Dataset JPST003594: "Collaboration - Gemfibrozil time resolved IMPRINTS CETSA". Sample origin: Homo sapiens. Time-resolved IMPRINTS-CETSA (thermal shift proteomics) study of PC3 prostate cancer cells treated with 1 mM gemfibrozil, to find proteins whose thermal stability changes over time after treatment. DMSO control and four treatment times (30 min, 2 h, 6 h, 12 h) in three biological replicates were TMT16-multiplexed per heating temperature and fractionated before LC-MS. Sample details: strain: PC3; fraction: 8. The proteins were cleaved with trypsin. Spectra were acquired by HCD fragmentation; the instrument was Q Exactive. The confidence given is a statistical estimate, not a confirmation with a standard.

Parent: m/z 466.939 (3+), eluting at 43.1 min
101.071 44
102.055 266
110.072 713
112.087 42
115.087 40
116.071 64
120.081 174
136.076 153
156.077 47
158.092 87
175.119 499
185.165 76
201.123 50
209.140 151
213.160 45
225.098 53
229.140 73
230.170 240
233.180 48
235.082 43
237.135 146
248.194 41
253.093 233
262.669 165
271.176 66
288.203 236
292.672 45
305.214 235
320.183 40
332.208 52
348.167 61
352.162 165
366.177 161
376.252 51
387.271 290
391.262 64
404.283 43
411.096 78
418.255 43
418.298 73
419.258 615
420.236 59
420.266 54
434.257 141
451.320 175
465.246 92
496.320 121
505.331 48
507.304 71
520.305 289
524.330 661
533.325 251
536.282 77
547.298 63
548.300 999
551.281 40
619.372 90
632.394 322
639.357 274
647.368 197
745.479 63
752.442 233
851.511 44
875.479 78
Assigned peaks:
175.12,y1
288.20,y2
387.27,y3
524.33,y4
262.67,y4++
639.36,y5
320.18,y5++
752.44,y6
851.51,y7
419.26,b1
548.30,b2
647.37,b3
875.48,b5
158.09,y1-NH3
271.18,y2-NH3
507.30,y4-NH3
547.30,b7-H2O++
391.26,a1
520.31,a2
619.37,a3
185.17,int. VL-CO
209.14,int. HV-CO
213.16,int. VL
225.10,int. DH-CO
237.14,int. HV
253.09,int. DH
352.16,int. DHV
366.18,int. LDH
465.25,int. VLDH
102.06,Imm-E
110.07,Imm-H
112.09,Imm-R-NH3
305.21,cleaved tag
ID: [TMTpro]-NEVLDHVLR [0.99]
PTMs: a TMTpro tag on the N-terminus; Formula: C55[13C]7H104N16[15N]2O18; Calculated mass: 1397.7952 Da; Bond coverage: 8 of 8; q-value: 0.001; Organism: Homo sapiens; Termini: one end was not made by the enzyme; Residues the ladder does not order: none